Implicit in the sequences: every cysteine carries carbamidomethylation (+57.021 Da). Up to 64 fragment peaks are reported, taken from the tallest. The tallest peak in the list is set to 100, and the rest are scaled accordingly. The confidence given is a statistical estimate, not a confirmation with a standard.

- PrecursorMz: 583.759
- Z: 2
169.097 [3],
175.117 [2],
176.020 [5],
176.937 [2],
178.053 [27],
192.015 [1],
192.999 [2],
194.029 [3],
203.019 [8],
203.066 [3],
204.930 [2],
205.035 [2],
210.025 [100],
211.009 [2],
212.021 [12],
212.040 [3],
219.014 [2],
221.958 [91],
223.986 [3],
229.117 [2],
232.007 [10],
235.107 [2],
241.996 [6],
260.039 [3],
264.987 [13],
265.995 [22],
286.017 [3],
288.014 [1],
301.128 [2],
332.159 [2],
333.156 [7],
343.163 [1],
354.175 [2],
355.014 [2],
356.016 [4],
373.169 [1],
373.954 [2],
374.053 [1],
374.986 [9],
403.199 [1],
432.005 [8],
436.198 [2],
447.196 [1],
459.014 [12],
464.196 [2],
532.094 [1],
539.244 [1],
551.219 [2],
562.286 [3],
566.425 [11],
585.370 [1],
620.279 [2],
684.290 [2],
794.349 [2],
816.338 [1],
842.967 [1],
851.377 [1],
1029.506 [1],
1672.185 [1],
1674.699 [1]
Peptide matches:
* SDLGPSYGGWQ	likely
Assigned peaks:
203.066,b2
333.156,y2
373.169,b4
447.196,y4
539.244,b6-H2O
794.349,y7
816.338,b9-H2O
851.377,y8

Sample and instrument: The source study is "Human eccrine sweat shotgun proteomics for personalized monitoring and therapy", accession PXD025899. Sample: Homo sapiens. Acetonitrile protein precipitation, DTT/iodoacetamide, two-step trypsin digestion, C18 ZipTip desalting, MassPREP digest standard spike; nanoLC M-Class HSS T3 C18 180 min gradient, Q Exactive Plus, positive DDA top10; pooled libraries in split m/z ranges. Recorded for this sample: material: eccrine sweat; clinical group: healthy. Digestion of the proteins employed trypsin. MS/MS acquired on Q Exactive Plus. Multiply charged fragments may be listed at their singly charged m/z, since the data were charge-deconvoluted.